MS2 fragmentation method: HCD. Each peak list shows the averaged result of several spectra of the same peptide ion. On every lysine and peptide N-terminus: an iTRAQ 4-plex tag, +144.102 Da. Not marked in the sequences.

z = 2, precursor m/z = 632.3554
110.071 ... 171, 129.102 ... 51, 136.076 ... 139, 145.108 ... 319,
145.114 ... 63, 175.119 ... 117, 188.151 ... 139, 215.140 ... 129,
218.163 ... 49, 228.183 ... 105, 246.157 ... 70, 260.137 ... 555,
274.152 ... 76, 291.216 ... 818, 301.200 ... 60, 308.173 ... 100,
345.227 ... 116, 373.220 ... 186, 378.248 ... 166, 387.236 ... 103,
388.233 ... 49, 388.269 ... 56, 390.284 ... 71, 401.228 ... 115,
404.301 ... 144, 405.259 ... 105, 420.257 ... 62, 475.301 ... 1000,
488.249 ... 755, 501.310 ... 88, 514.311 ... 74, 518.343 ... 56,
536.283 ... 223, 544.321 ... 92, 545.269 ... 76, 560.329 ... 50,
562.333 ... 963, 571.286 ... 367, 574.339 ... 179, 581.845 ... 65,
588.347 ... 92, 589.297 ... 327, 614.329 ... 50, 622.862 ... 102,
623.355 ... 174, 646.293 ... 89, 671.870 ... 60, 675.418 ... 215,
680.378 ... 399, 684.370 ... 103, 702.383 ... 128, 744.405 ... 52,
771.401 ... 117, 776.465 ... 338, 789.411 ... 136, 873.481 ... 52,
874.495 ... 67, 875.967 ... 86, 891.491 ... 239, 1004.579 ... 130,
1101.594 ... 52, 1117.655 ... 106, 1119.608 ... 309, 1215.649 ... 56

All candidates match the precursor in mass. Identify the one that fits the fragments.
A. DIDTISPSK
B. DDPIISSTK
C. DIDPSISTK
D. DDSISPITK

A, which is DIDTISPSK. Looking at matched b and y ions, we get 14 for A, 3 for B, 7 for C and 4 for D.

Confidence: 0.99
Peak labels:
291.216: y1 +K
378.248: y2 +S
475.301: y3 +P
562.333: y4 +S
675.418: y5 +I
776.465: y6 +T
891.491: y7 +D
1004.579: y8 +I
260.137: b1 +D
373.220: b2 +I
488.249: b3 +D
589.297: b4 +T
702.383: b5 +I
789.411: b6 +S
544.321: y4-H2O
873.481: y7-H2O
571.286: b4-H2O
684.370: b5-H2O
771.401: b6-H2O
345.227: a2
623.355: precursor-H2O²⁺
215.140: int. TI
145.108: cleaved tag